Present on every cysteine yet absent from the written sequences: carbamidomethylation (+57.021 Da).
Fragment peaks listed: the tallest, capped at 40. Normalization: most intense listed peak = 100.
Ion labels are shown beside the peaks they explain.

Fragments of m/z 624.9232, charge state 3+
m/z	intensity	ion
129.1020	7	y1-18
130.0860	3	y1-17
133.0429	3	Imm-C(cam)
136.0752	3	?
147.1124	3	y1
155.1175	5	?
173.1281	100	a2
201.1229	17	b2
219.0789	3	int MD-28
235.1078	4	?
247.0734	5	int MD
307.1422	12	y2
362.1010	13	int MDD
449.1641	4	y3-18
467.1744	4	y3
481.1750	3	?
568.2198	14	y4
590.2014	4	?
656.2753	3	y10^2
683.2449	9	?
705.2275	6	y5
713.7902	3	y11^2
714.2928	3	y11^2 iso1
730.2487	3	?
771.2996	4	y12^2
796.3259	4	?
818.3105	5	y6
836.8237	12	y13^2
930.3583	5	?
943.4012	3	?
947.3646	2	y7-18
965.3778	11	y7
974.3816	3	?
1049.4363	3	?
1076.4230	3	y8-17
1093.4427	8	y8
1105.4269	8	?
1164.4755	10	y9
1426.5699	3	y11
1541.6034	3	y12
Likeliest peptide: TVMDDFAQFLDTCCK and a sodium ion in place of a proton (+21.982 Da), position not fixed by the fragments
P(correct): 90%
Precursor neutral mass: 1871.748 Da

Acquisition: Digestion: trypsin. Instrument = Q Exactive Plus.